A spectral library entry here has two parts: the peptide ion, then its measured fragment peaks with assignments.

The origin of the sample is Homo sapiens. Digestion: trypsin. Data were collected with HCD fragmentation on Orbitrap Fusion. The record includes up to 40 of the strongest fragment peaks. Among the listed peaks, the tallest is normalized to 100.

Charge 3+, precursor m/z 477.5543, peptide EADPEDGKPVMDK
<pre>
mz:129.102 ab:65 "y1-H2O"
mz:147.113 ab:26 "y1"
mz:155.082 ab:41
mz:175.119 ab:32
mz:183.077 ab:21 "b2-H2O"
mz:199.107 ab:17
mz:203.084 ab:24
mz:223.156 ab:27
mz:226.155 ab:28
mz:227.103 ab:17
mz:244.165 ab:34
mz:251.150 ab:16
mz:262.140 ab:14 "y2"
mz:282.174 ab:14
mz:321.167 ab:28
mz:331.196 ab:14
mz:342.129 ab:18 "int(DPE)"
mz:349.161 ab:28
mz:393.180 ab:21 "y3"
mz:445.239 ab:16
mz:489.257 ab:13
mz:495.256 ab:21
mz:503.743 ab:19
mz:506.285 ab:59
mz:513.270 ab:15
mz:540.295 ab:48
mz:558.271 ab:33 "y10^2"
mz:561.263 ab:17
mz:576.283 ab:22
mz:589.302 ab:64 "y5"
mz:624.297 ab:15 "int(PEDGKP)"
mz:642.309 ab:39 "y12-H2O^2"
mz:674.365 ab:24
mz:675.352 ab:15
mz:691.308 ab:66
mz:703.395 ab:18
mz:731.431 ab:100
mz:774.416 ab:14 "y7"
mz:790.378 ab:15
mz:889.444 ab:25 "y8"
</pre>
Confidence: 99%